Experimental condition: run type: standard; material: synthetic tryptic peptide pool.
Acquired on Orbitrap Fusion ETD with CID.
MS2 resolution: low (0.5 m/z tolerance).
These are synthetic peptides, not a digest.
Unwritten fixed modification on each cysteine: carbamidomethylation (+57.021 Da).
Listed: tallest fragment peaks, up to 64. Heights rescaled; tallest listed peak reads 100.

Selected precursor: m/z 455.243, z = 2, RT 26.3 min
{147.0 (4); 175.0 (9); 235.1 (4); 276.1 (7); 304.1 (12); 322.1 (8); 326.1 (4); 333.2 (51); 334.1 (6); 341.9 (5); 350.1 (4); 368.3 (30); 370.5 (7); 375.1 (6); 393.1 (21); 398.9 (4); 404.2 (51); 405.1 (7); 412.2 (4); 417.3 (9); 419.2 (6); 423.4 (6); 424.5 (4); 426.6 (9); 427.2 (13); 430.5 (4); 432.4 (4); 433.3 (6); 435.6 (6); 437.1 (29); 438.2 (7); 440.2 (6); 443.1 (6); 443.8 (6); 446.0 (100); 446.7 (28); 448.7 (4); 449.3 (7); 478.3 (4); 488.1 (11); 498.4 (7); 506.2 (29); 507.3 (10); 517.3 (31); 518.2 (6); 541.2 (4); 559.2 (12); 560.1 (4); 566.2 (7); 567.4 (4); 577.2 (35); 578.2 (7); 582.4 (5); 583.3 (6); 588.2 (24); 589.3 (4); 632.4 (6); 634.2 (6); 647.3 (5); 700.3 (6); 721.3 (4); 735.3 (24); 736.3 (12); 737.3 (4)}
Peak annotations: 276.1 -> y2; 333.2 -> y3; 404.2 -> y4; 517.3 -> y5; 588.2 -> y6; 368.3 -> y7^2+; 322.1 -> b3; 393.1 -> b4; 506.2 -> b5; 577.2 -> b6; 634.2 -> b7; 304.1 -> b3-H2O; 375.1 -> b4-H2O; 488.1 -> b5-H2O; 559.2 -> b6-H2O; 147.0 -> a2; 175.0 -> b2 or y1; 735.3 -> y7 or b8; 446.0 -> parent-H2O^2+; 405.1 -> y4 M+1; 507.3 -> b5 M+1; 518.2 -> y5 M+1; 560.1 -> b6-H2O M+1; 578.2 -> b6 M+1; 589.3 -> y6 M+1
Peptide call: SSFALAGTR (prob. 99%)
PTMs: none; Calculated mass: 908.4716 Da; Cleavages seen: 6 of 8; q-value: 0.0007; Residues the ladder does not order: T8-R9